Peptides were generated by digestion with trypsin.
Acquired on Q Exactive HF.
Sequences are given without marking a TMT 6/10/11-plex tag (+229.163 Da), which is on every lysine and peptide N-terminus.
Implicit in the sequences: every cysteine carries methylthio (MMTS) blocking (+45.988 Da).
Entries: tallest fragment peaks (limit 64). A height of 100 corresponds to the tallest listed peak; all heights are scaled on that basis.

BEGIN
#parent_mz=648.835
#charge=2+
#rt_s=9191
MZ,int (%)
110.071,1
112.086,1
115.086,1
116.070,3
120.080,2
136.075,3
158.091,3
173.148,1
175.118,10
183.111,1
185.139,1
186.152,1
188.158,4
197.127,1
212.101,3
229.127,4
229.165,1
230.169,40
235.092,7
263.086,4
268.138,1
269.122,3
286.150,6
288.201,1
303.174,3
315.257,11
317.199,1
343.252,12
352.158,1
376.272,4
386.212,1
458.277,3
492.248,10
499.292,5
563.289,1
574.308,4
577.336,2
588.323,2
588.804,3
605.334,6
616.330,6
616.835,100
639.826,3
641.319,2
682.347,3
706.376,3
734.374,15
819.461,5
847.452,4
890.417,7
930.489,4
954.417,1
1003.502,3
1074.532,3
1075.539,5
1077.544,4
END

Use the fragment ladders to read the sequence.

Since the precursor at m/z 648.835 has charge 2+, its neutral mass is 1295.655 Da.

Stepping through the y ions from the C-terminus, beginning from water plus a proton (19.018):
y1 175.118: +156.100 = R
y2 303.174: +128.056 = Q
y4 563.289: +260.115 = a gap that fits L/I + M(+15.99), or P + Y (order open)
y 954.417: +391.128 = residues not identified by this step
Difference between MH+ and the last y ion: 342.25 = L/I with the terminal +229.16

b ladder (N-terminus first), start = proton (1.007):
b1 343.252: +342.245 = L/I with the terminal +229.16
b2 492.248: +148.996 = C(+45.99)
b3 605.334: +113.086 = L/I
b4 734.374: +129.040 = E
b5 847.452: +113.078 = L/I
From the last b ion to the whole peptide (MH+, less water): 431.20 = residues not identified by this step

Across the two ladders, b 847.452 to the complement of y 303.174: 147.04 = M(+15.99)

Spectrum assigned to ICLEIM(ox)QR (calc. 1295.660 Da). The mass differences alone cannot distinguish L from I.

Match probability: 0.99
Explained peaks: 175.12 [y1]; 303.17 [y2]; 563.29 [y4]; 954.42 [y7]; 343.25 [b1]; 492.25 [b2]; 605.33 [b3]; 734.37 [b4]; 847.45 [b5]; 158.09 [y1-NH3]; 286.15 [y2-NH3]; 386.21 [y3-CH4SO]; 499.29 [y4-CH4SO]; 890.42 [y7-CH4SO]; 930.49 [b6-CH4SO]; 315.26 [a1]; 577.34 [a3]; 706.38 [a4]; 819.46 [a5]; 616.84 [precursor-CH4SO²⁺]; 639.83 [precursor-H2O²⁺]; 112.09 [imm(R-NH3)]; 230.17 [cleaved tag]